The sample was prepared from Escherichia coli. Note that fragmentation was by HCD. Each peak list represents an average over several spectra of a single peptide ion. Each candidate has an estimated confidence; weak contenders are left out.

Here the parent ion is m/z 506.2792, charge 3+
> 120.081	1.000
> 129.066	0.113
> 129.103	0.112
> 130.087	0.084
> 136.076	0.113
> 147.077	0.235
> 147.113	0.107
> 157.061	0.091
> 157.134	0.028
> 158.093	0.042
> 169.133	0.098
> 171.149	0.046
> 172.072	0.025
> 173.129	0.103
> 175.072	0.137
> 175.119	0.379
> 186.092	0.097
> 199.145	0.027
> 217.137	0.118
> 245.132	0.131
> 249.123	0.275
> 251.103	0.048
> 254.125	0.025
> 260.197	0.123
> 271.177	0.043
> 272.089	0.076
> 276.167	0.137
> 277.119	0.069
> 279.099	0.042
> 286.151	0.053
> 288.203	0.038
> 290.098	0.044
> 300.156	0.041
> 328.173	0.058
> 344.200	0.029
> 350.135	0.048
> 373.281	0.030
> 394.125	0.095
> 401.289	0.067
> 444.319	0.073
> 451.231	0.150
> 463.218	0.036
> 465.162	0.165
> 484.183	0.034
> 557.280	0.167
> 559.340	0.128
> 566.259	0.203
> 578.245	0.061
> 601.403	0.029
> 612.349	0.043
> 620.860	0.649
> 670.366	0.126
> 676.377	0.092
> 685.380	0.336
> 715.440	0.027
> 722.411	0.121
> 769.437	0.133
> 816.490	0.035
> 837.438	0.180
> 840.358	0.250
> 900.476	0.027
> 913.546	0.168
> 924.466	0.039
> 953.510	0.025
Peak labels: y1 +R = 175.119, y2 +L = 288.203, y3 +L = 401.289, y5 +SI = 601.403, y6 +N = 715.440, y7 +T = 816.490, y8 +P = 913.546, y11(2+) +GNR = 620.860, y12(2+) +E = 685.380, b2 +FE = 277.119, y1-NH3 = 158.093, y2-NH3 = 271.177, y11-NH3(2+) = 612.349, y12-H2O(2+) = 676.377, a2 = 249.123, GN internal = 172.072, GNR internal = 328.173, imm F = 120.081
Suggested sequence: FEGNRPTNSILLR, probability 0.99
Modified residues: none
Theoretical neutral mass: 1515.8158 Da
Explained intensity: 44%
Cleavages seen: 9 of 12
From protein: Glucose-6-phosphate isomerase (pgi, P0A6T1)
Residues: 463-475
Protein's organism: Escherichia coli
Order taken from the database: G3-R5, S9-I10